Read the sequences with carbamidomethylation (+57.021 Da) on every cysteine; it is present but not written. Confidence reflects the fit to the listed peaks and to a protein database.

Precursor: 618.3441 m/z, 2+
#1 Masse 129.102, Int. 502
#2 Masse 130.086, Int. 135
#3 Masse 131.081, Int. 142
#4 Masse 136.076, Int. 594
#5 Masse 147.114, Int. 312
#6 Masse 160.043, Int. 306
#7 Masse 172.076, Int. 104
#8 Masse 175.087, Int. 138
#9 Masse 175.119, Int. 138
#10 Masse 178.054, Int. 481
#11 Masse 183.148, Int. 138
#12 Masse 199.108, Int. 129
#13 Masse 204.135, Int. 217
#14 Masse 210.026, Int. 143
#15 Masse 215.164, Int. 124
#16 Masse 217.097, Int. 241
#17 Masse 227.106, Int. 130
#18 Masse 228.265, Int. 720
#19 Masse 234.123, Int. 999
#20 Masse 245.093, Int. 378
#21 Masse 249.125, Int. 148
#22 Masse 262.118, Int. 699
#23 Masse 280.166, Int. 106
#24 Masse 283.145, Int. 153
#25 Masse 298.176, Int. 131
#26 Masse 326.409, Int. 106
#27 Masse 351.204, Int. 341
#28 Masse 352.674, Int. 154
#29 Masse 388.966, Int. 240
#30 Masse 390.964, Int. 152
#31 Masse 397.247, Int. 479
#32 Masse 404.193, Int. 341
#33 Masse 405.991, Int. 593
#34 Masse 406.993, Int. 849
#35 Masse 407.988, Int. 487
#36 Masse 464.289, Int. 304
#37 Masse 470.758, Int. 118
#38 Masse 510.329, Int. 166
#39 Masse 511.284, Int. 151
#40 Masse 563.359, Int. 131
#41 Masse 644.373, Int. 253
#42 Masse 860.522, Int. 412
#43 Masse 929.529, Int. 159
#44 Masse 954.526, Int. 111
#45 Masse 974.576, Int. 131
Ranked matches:
1) NFNPTVVIFGK: almost certain
Mods: none
Calculated monoisotopic mass: 1234.6710 Da
Matched intensity: 42%
Backbone bonds with an ion: 7 of 10
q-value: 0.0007
Fragment annotation: 147.114 -> y(1), 204.135 -> y(2), 351.204 -> y(3), 464.289 -> y(4), 563.359 -> y(5), 860.522 -> y(8), 974.576 -> y(9), 262.118 -> b(2), 129.102 -> y(1)-H2O, 130.086 -> y(1)-NH3, 245.093 -> b(2)-NH3, 234.123 -> a(2), 280.166 -> PTV-H2O internal, 298.176 -> PTV internal, 397.247 -> PTVV internal, 510.329 -> PTVVI internal

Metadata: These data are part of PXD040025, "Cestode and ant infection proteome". The sample derives from Temnothorax nylanderi. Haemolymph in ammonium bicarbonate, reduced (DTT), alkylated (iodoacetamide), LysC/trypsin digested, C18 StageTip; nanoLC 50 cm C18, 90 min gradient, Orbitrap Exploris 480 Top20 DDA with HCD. Protease used: trypsin. The method of fragmentation was HCD.